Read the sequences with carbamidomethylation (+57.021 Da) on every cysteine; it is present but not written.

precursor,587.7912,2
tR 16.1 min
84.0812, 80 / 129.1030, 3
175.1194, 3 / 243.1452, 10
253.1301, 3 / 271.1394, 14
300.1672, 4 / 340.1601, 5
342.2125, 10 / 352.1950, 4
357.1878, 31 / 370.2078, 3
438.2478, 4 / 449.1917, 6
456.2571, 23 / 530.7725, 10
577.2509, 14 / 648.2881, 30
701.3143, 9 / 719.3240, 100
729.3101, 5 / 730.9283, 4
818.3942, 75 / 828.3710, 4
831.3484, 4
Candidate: NK(+114.04)VAAQNCR
Conf.: 0.99
PTMs: a diglycine remnant of ubiquitin on K2
Calculated mass: 1173.5673 Da
Share of listed intensity explained: 71%
Residues the ladder does not order: N7-C8
Assignments: 175.12 = y1, 271.14 = int AAQ, 340.16 = b2-NH3, 342.21 = int K(+114.04)V, 357.19 = b2, 370.21 = int VAAQ, 438.25 = b3-H2O, 449.19 = y3, 456.26 = b3, 530.77 = y8^2+, 577.25 = y4, 648.29 = y5, 719.32 = y6, 818.39 = y7

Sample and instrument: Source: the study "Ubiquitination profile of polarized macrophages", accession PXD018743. Sample: Mus musculus. Experimental condition: material: macrophages; treatment: vehicle (PBS); extract: K-ε-GG ubiquitin remnant peptide enrichment. The peptides come from proteins digested with trypsin. Data were collected with HCD fragmentation on Q Exactive.